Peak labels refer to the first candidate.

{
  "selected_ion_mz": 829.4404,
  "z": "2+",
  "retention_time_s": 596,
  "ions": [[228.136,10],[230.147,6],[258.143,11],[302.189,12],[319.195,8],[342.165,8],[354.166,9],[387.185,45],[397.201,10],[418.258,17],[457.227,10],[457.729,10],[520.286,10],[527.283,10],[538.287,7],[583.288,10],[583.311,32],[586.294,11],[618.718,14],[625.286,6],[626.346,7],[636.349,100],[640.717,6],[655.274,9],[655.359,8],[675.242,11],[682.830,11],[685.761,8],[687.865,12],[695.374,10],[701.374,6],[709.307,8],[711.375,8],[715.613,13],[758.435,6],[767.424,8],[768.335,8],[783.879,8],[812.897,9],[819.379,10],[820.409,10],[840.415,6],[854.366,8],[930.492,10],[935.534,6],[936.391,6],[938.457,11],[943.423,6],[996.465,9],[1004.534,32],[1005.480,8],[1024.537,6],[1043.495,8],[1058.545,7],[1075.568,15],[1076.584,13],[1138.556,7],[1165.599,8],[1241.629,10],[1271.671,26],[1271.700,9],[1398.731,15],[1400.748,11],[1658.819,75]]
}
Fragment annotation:
mz,ion
230.147,a2
258.143,b2
319.195,y3
387.185,b3
418.258,y4
538.287,y11++
583.311,b5
636.349,y13++
711.375,b7
930.492,y9-NH3
1004.534,y10
1058.545,y11-NH3
1075.568,y11
1271.700,y13
1400.748,y14
Suggested sequence: [Carbamidomethyl]-SLEPVAGQLSNSVATK (about even)
Neutral mass: 1656.866 Da

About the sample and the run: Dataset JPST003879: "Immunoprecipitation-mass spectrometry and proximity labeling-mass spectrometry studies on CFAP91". The sample material stems from Mus musculus. Conditions of this sample: method: nanoLC-MS/MS, timsTOF Pro. The protein sample was treated with trypsin for digestion.